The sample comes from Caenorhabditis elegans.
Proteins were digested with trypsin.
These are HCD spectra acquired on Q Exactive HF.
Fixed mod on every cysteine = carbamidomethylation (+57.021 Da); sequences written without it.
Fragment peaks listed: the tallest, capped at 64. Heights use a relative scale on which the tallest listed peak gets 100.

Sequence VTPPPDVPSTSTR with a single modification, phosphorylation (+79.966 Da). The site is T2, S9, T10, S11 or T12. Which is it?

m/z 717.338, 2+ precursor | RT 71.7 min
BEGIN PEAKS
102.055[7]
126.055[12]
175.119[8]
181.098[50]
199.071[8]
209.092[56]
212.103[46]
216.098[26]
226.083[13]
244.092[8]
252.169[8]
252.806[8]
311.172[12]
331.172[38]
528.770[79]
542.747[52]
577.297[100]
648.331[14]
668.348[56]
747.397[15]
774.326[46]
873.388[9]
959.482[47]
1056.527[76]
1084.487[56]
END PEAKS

Fits T2, not S9: y10^2+ at 528.770, y11^2+ at 577.297 and y10 at 1056.527. Placement on T2 fits y10^2+ at 528.770, y11^2+ at 577.297 and y10 at 1056.527; placement on T10 does not. Evidence: y10^2+ at 528.770, y11^2+ at 577.297 and y10 at 1056.527. Fits T2. Does not fit S11. The location is T2: VT(+79.97)PPPDVPSTSTR.

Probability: 99%
Labelled peaks: [(175.12, "y1"), (528.77, "y10^2+"), (577.30, "y11^2+"), (648.33, "y6"), (668.35, "precursor-H3PO4^2+"), (747.40, "y7"), (959.48, "y9"), (1056.53, "y10")]